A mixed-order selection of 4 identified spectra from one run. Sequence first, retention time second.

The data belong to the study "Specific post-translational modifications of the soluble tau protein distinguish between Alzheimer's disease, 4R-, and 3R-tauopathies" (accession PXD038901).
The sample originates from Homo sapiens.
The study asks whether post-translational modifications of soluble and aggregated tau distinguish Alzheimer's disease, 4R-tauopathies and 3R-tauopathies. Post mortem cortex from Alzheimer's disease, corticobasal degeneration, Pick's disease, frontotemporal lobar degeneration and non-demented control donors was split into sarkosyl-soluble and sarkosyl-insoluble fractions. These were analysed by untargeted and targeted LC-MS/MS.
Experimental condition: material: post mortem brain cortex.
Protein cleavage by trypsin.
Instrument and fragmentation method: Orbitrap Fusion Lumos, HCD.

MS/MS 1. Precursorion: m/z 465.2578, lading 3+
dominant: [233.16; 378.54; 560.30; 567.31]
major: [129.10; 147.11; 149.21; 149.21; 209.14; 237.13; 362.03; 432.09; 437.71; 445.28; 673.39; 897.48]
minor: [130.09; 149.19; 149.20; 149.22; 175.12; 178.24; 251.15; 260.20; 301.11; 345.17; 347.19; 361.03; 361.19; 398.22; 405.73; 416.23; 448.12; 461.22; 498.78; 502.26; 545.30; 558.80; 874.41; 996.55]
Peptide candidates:
#1 FIHVSHLN(+0.98)ANIK | highly likely
Matched peaks: 147.11 y1, 260.20 y2, 445.28 y4, 560.30 y5, 673.39 y6, 405.73 y7^2, 897.48 y8, 996.55 y9, 498.78 y9^2, 567.31 y10^2, 378.54 y10^3, 416.23 y11^3, 398.22 b3, 361.19 b6^2, 129.10 y1-18, 130.09 y1-17, 233.16 a2, 209.14 internal HV-28, 237.13 internal HV, 251.15 internal IH, 301.11 internal N(+0.98)AN, 461.22 internal HVSH
Elution time: 25.1 minutes

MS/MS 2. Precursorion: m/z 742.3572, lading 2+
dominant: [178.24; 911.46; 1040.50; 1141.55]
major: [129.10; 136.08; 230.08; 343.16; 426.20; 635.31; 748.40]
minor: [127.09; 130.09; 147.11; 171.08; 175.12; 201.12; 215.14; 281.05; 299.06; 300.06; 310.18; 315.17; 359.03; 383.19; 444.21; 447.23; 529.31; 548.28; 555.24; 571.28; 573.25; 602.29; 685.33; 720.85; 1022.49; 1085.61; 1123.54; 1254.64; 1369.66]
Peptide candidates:
#1 (+43.01)-ADLTEYLSTHYK | highly likely
Matched peaks: 147.11 y1, 310.18 y2, 447.23 y3, 548.28 y4, 635.31 y5, 748.40 y6, 911.46 y7, 1040.50 y8, 1141.55 y9, 571.28 y9^2, 1254.64 y10, 1369.66 y11, 685.33 y11^2, 230.08 b2, 343.16 b3, 444.21 b4, 573.25 b5, 129.10 y1-18, 130.09 y1-17, 1022.49 y8-18, 1123.54 y9-18, 426.20 b4-18, 555.24 b5-18, 315.17 a3, 201.12 internal LS, 215.14 internal LT, 136.08 imm(Y)
Elution time: 43.1 minutes

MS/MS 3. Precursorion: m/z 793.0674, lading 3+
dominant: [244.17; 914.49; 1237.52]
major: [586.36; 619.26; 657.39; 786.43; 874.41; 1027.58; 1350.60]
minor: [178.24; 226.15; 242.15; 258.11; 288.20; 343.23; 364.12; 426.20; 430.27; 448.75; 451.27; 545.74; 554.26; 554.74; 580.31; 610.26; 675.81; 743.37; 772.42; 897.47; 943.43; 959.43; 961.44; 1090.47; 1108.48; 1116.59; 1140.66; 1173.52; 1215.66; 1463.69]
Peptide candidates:
#1 LSLHEYMSM(+15.99)ELLQEAGVSVPK | almost certain
Matched peaks: 244.17 y2, 343.23 y3, 430.27 y4, 586.36 y6, 657.39 y7, 786.43 y8, 914.49 y9, 1027.58 y10, 1140.66 y11, 451.27 b4, 580.31 b5, 743.37 b6, 874.41 b7, 961.44 b8, 1108.48 b9, 554.74 b9^2, 1237.52 b10, 619.26 b10^2, 1350.60 b11, 675.81 b11^2, 1463.69 b12, 226.15 y2-18, 897.47 y9-17, 448.75 y9-18^2, 943.43 b8-18, 1090.47 b9-18, 545.74 b9-18^2, 1173.52 b10-64, 610.26 b10-18^2, 242.15 internal LQ, 258.11 internal QE, 364.12 internal SM(+15.99)E
Elution time: 46.8 minutes

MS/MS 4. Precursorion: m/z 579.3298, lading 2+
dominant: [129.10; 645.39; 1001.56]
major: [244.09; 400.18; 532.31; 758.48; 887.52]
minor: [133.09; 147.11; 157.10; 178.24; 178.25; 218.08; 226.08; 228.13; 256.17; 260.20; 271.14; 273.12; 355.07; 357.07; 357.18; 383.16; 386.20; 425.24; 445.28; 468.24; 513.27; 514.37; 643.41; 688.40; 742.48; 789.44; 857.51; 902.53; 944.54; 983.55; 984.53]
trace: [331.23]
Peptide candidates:
#1 (+43.01)-INEILSNALK | highly likely
Matched peaks: 147.11 y1, 260.20 y2, 331.23 y3, 445.28 y4, 532.31 y5, 645.39 y6, 758.48 y7, 887.52 y8, 1001.56 y9, 157.10 b1, 271.14 b2, 400.18 b3, 513.27 b4, 983.55 y9-18, 984.53 y9-17, 383.16 b3-17, 129.10 a1, 226.08 internal NE-18, 244.09 internal NE, 273.12 internal SNA, 357.18 internal NEI, 386.20 internal LSNA
Elution time: 55.5 minutes